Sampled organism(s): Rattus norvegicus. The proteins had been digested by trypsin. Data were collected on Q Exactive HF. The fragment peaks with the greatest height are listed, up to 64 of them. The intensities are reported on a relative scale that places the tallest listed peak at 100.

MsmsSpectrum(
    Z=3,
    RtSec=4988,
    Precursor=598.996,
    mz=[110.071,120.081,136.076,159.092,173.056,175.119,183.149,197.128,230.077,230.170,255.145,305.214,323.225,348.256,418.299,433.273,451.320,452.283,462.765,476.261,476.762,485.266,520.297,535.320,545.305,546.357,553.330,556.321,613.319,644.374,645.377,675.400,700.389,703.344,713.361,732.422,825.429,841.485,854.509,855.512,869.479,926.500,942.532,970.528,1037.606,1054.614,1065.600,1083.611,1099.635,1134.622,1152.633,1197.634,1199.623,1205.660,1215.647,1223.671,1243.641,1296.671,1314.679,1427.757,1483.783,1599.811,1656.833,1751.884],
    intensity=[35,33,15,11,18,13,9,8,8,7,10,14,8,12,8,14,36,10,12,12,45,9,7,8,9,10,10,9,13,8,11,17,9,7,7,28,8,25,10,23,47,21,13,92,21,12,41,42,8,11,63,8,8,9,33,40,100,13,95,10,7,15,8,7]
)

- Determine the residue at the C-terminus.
  R (arginine).

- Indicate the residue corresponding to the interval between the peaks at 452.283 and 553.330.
  The gap equals 101.047 and corresponds to threonine (T), which has a residue mass of 101.048.

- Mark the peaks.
  imm. F = 120.081, y(1) = 175.119, intact tag = 305.214, b(1) = 452.283, y(8)-NH3²⁺ = 476.762, b(2)-H2O = 535.320, y(4) = 545.305, b(2) = 553.330, y(10)-NH3²⁺ = 613.319, y(5) = 644.374, b(3) = 713.361, y(7) = 854.509, y(9)-NH3 = 1065.600

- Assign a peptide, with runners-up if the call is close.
  [TMTpro]-FTC[Carbamidomethyl]IDPIVLQER (secure, 99%)

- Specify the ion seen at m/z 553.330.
  For m/z 553.330, the assignment is b(2): the first 2 residues (FT), charge 1+.

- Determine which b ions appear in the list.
  b1, b2 and b3.